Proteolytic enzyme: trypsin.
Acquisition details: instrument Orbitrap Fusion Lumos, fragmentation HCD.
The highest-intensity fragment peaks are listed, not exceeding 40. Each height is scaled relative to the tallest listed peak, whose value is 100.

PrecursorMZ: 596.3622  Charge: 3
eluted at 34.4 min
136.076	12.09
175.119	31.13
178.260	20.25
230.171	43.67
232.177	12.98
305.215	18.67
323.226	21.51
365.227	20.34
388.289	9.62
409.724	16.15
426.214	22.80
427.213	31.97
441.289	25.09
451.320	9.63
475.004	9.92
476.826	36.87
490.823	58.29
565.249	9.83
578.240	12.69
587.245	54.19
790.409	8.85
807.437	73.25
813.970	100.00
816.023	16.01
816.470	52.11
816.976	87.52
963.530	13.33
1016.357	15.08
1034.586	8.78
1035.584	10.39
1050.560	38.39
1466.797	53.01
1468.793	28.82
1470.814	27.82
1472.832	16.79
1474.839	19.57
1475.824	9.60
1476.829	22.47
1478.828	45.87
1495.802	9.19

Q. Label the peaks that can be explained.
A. immonium Y = 136.076 | y1 = 175.119 | intact tag = 305.215 | b3²⁺ = 441.289 | b4²⁺ = 490.823 | y7-NH3 = 790.409 | y7 = 807.437 | y9 = 963.530 | y10 = 1050.560

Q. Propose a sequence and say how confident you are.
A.
* (+304.21)-K(+304.21)SGVPLTTGYR	confident

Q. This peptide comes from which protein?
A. Titin (Ttn, A2ASS6), residues 1119 to 1129.

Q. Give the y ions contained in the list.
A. y1, y7, y9 and y10.